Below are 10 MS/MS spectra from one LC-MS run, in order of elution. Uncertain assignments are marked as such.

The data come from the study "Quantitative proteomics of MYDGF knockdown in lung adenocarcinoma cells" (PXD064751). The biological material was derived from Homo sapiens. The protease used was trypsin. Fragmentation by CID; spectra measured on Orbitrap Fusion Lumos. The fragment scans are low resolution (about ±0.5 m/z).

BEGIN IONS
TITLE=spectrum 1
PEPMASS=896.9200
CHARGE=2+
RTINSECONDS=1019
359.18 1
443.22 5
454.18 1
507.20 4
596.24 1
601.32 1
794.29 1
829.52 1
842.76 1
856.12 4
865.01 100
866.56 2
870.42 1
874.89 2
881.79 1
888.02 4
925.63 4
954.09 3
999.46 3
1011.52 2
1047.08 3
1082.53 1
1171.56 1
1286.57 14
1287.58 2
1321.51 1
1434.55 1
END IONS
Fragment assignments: b1 = 359.18; y4 = 507.20; b3 = 601.32; b6 = 870.42; p-H2O++ = 888.02; b7 = 999.46; b8-H2O = 1082.53; b9 = 1171.56; b10 = 1286.57; b10 isotope = 1287.58
Peptide: (+229.16)-ELED(-18.01)ATETADAM(+15.99)NR (35%); (+229.16)-ELEDATE(-18.01)TADAM(+15.99)NR (25%); (+229.16)-ELEDAT(-18.01)ETADAM(+15.99)NR (25%)
Precursor neutral mass: 1791.825 Da

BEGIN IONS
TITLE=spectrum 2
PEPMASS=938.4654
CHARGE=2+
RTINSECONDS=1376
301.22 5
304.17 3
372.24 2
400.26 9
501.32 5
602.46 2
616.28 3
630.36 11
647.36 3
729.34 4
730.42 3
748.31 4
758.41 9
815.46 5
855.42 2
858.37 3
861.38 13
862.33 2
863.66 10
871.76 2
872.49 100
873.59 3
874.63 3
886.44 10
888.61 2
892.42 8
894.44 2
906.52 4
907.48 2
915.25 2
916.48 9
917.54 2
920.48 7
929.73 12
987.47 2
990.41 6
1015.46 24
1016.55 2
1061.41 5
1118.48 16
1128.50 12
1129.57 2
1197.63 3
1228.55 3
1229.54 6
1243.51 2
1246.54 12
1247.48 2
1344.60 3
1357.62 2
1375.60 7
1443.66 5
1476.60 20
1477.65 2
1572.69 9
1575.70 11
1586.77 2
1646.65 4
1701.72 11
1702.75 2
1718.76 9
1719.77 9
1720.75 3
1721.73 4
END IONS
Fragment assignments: b1 = 301.22; a2 = 372.24; b2 = 400.26; b3 = 501.32; a4 = 602.46; b4 = 630.36; y6 = 748.31; b5 = 758.41; b6 = 815.46; a7 = 858.37; y7 = 861.38; y7 isotope = 862.33; b14++ = 872.49; b7 = 886.44; p-H2O++ = 929.73; a8 = 987.47; y8 = 990.41; b8 = 1015.46; b8 isotope = 1016.55; y9 = 1061.41; y10 = 1118.48; b9 = 1128.50; b9 isotope = 1129.57; b10-H2O = 1197.63; y11-H2O = 1228.55; y11-NH3 = 1229.54; y11 = 1246.54; y11 isotope = 1247.48; y12-H2O = 1357.62; y12 = 1375.60; y13 = 1476.60; y13 isotope = 1477.65; y14 = 1575.70
Peptide: (+229.16)-AVTEQGAELSNEERN (90%)
Matched intensity: 71%
Precursor neutral mass: 1874.916 Da

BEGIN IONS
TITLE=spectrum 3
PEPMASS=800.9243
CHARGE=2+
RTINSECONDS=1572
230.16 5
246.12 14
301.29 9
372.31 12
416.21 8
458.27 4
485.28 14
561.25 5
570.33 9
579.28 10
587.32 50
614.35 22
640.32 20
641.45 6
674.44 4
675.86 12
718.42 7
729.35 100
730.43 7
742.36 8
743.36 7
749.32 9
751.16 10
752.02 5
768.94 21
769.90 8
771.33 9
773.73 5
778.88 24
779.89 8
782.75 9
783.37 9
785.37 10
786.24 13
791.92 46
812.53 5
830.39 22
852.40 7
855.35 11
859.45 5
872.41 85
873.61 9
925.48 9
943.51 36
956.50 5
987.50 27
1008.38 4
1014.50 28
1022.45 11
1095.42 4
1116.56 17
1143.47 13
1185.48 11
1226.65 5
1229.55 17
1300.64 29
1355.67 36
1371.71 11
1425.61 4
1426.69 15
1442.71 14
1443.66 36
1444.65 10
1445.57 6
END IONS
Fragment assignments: y2 = 246.12; b1 = 301.29; b2 = 372.31; y4 = 458.27; b3 = 485.28; y5 = 587.32; b4 = 614.35; y6-H2O = 640.32; y6-H2O isotope = 641.45; b5 = 729.35; b5 isotope = 730.43; y7 = 771.33; p-H2O++ = 791.92; b6-H2O = 812.53; b6 = 830.39; y8-NH3 = 855.35; y8 = 872.41; y8 isotope = 873.61; b7-H2O = 925.48; b7 = 943.51; y9 = 987.50; b8 = 1014.50; y10 = 1116.56; b9 = 1143.47; b10 = 1226.65; y11 = 1229.55; y12 = 1300.64; b11 = 1355.67; b12 = 1426.69
Peptide: (+229.16)-AALEDTLAET(-18.01)EAR (70%); (+229.16)-AALEDTLAETE(-18.01)AR (20%)
Precursor neutral mass: 1599.834 Da

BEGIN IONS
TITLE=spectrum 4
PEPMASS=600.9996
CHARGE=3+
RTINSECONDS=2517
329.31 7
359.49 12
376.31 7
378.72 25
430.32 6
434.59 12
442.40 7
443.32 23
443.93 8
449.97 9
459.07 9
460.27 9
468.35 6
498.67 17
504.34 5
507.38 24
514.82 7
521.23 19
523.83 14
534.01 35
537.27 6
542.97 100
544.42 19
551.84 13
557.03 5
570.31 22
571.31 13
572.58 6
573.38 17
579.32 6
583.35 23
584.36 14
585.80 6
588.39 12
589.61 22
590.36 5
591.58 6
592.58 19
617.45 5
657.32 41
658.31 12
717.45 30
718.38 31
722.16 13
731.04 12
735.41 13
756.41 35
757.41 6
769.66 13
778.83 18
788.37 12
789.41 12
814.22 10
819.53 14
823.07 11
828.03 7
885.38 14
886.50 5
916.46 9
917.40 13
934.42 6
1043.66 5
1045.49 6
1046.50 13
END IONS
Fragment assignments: -
Peptide: unidentified
Precursor neutral mass: 1799.977 Da

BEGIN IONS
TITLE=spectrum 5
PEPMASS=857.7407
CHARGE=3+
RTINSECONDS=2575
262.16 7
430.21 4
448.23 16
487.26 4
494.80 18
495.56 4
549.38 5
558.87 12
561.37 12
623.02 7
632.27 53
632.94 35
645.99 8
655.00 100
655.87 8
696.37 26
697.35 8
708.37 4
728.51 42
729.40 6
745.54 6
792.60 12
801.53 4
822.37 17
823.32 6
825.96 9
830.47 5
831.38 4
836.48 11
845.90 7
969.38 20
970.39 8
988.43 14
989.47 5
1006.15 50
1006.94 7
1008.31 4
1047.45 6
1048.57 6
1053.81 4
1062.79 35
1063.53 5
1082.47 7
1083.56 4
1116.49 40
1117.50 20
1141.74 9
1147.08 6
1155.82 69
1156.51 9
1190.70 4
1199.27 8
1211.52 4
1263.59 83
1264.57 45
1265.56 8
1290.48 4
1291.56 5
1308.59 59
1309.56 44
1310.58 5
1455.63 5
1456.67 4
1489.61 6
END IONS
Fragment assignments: y2 = 262.16; y3 = 448.23; b6++ = 494.80; b3 = 549.38; b7++ = 558.87; y4 = 561.37; b8++ = 632.27; y10++ = 655.00; b4 = 696.37; b4 isotope = 697.35; y11++ = 728.51; b10++ = 745.54; y12++ = 792.60; y7 = 969.38; b6 = 988.43; b6 isotope = 989.47; b14++ = 1006.15; b15++ = 1062.79; y8 = 1082.47; y8 isotope = 1083.56; b7 = 1116.49; b7 isotope = 1117.50; b16++ = 1155.82; b17++ = 1199.27; y9 = 1211.52; b8 = 1263.59; b8 isotope = 1264.57; y10-NH3 = 1291.56; y10 = 1308.59; y10 isotope = 1309.56; y11 = 1455.63; y11 isotope = 1456.67; b10 = 1489.61
Peptide: (+229.16)-ATFM(+15.99)YEQFPELM(+31.99)NMLWSR (65%); (+229.16)-ATFM(+15.99)YEQFPELMNM(+31.99)LWSR (25%)
Precursor neutral mass: 2570.200 Da

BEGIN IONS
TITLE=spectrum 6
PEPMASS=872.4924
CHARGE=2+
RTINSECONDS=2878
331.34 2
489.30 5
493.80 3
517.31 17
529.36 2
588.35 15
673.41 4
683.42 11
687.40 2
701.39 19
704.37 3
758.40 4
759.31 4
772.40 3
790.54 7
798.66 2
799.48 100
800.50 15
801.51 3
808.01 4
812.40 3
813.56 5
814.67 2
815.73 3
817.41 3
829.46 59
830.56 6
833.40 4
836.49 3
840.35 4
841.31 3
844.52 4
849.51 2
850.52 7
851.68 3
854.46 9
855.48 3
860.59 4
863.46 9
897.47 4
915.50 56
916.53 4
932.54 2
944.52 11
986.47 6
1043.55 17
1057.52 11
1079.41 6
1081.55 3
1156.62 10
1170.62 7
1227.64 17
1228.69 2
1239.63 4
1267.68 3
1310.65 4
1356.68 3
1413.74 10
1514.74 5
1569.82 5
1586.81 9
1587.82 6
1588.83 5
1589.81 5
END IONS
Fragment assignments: a3 = 489.30; b3 = 517.31; b4 = 588.35; a5 = 673.41; b5-H2O = 683.42; y6 = 687.40; b5 = 701.39; y7 = 758.40; a6 = 772.40; b14++ = 799.48; y8-NH3 = 812.40; y8 = 829.46; y8 isotope = 830.56; p-H2O++ = 863.46; b7-H2O = 897.47; b7 = 915.50; b7 isotope = 916.53; y9 = 944.52; b8 = 986.47; y10 = 1043.55; b9 = 1057.52; y11 = 1156.62; b10 = 1170.62; y12 = 1227.64; y12 isotope = 1228.69; b11-H2O = 1239.63; b12-H2O = 1310.65; y13 = 1356.68; y14 = 1413.74
Peptide: (+229.16)-TGEAIVDAALSALRQ (90%)
Matched intensity: 73%
Precursor neutral mass: 1742.970 Da

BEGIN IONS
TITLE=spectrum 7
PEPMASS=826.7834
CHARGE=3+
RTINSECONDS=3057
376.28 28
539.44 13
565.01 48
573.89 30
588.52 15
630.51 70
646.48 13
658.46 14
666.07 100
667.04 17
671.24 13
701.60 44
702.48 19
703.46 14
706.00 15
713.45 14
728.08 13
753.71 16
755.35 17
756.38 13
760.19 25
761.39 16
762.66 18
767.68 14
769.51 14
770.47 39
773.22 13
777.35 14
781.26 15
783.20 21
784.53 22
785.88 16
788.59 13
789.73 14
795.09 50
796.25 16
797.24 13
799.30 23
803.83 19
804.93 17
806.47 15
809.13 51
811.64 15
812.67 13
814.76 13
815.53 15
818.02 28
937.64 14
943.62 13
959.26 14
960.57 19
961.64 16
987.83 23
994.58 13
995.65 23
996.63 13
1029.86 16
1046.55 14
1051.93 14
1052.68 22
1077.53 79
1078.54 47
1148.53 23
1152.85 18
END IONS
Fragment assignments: y9++ = 539.44; b8++ = 573.89; b10++ = 666.07; b11++ = 701.60; b13++ = 806.47; y9 = 1077.53; y9 isotope = 1078.54; y10 = 1148.53; b19++ = 1152.85
Peptide: (+229.16)-AQM(+15.99)ALWTVLAAPLLM(+31.99)STDLR (35%)
Precursor neutral mass: 2477.328 Da

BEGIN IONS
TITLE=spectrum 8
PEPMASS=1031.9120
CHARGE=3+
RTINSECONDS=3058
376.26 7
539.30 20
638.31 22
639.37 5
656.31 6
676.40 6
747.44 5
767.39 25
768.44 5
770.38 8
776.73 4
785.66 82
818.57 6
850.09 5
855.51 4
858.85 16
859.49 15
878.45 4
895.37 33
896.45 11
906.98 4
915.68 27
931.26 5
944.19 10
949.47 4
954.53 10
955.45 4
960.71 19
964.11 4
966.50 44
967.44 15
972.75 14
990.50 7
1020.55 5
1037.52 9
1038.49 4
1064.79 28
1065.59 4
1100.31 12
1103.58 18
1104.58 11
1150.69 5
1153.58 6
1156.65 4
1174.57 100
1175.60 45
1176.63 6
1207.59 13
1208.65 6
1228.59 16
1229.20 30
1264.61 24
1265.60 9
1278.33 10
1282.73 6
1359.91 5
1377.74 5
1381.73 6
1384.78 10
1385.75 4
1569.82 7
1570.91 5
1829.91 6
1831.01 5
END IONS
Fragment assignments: y1 = 376.26; y2 = 539.30; y3 = 638.31; y3 isotope = 639.37; b4 = 676.40; b5 = 747.44; y4 = 767.39; y4 isotope = 768.44; b14++ = 785.66; b6 = 818.57; b15-H2O++ = 850.09; y14++ = 855.51; b15++ = 858.85; y5-NH3 = 878.45; y5 = 895.37; y5 isotope = 896.45; b16++ = 915.68; b17++ = 944.19; y6-NH3 = 949.47; y16++ = 960.71; y6 = 966.50; y6 isotope = 967.44; b18++ = 972.75; b8 = 990.50; y7 = 1037.52; y7 isotope = 1038.49; b20++ = 1064.79; b21++ = 1100.31; b9 = 1103.58; b9 isotope = 1104.58; y8 = 1150.69; b10-H2O = 1156.65; b10 = 1174.57; b10 isotope = 1175.60; y9 = 1207.59; y9 isotope = 1208.65; b23++ = 1228.59; y10 = 1264.61; y10 isotope = 1265.60; b24++ = 1278.33; b25++ = 1359.91; y11 = 1377.74; b12 = 1384.78; b12 isotope = 1385.75; b14 = 1569.82; b14 isotope = 1570.91; b16 = 1829.91; b16 isotope = 1831.01
Peptide: (+229.16)-LAYVAAGDLAPINAFIGGLAAQEVM(+31.99)K(+229.16) (90%)
Matched intensity: 86%
Precursor neutral mass: 3092.714 Da

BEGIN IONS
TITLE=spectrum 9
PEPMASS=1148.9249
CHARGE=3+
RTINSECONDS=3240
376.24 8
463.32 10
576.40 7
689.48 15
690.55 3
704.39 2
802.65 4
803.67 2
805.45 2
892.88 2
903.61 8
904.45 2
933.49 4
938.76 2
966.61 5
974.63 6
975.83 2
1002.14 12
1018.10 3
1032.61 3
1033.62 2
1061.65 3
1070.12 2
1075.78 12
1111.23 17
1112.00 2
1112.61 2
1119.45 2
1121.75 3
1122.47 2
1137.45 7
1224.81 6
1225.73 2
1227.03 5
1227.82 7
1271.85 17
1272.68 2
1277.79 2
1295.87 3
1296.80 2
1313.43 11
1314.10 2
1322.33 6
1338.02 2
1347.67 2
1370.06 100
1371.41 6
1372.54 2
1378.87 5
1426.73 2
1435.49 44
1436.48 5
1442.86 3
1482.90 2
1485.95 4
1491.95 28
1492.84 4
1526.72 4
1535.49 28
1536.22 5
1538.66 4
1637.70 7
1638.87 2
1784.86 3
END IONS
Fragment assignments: y1 = 376.24; y2 = 463.32; y3 = 576.40; y4 = 689.48; y4 isotope = 690.55; y5 = 802.65; y5 isotope = 803.67; b13++ = 892.88; y6 = 903.61; b14++ = 966.61; y7 = 974.63; b15++ = 1002.14; b16++ = 1075.78; b17++ = 1111.23; y9 = 1224.81; y9 isotope = 1225.73; b19-H2O++ = 1227.03; b20++ = 1271.85; y10-H2O = 1277.79; y10 = 1295.87; y10 isotope = 1296.80; b21++ = 1322.33; b22-H2O++ = 1370.06; b22++ = 1378.87; b23++ = 1435.49; y11 = 1442.86; b24++ = 1491.95; b25++ = 1535.49; b11 = 1538.66; b12 = 1637.70; b12 isotope = 1638.87; b13 = 1784.86
Peptide: (+229.16)-M(+31.99)VDLTQVMDDEVFM(+15.99)AFASYATIILSK(+229.16) (60%); (+229.16)-M(+15.99)VDLTQVM(+31.99)DDEVFMAFASYATIILSK(+229.16) (25%)
Precursor neutral mass: 3443.753 Da

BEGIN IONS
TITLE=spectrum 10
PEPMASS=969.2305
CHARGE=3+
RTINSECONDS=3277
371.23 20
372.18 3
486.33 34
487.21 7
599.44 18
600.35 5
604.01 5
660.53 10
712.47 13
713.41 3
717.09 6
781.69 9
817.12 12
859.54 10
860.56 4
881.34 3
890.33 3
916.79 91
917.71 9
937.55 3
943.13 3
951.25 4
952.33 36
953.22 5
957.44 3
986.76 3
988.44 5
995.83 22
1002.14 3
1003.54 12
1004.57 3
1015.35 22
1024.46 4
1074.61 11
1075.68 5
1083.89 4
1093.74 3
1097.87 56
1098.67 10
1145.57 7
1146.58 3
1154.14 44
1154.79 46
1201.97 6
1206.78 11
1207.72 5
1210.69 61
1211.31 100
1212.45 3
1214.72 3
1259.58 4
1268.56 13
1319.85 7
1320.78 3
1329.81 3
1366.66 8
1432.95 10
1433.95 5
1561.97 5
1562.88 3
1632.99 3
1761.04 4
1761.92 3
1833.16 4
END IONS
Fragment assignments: y3 = 371.23; y3 isotope = 372.18; y4 = 486.33; y4 isotope = 487.21; y5 = 599.44; y5 isotope = 600.35; b11++ = 660.53; y6 = 712.47; y6 isotope = 713.41; b13++ = 781.69; b14++ = 817.12; y7 = 859.54; y7 isotope = 860.56; b16++ = 916.79; b17-H2O++ = 943.13; b17++ = 952.33; b18++ = 995.83; y9 = 1003.54; y9 isotope = 1004.57; b19-H2O++ = 1015.35; y10 = 1074.61; b9 = 1093.74; b20++ = 1097.87; b21++ = 1154.14; b10 = 1206.78; b10 isotope = 1207.72; b22++ = 1210.69; b23++ = 1268.56; b11 = 1319.85; b11 isotope = 1320.78; b12 = 1432.95; b12 isotope = 1433.95; b13 = 1561.97; b13 isotope = 1562.88; b14 = 1632.99; b15 = 1761.04; b15 isotope = 1761.92
Peptide: (+229.16)-Q(-17.03)LLSPGTALILLEAQAASGFLLDPVR (65%)
Precursor neutral mass: 2904.670 Da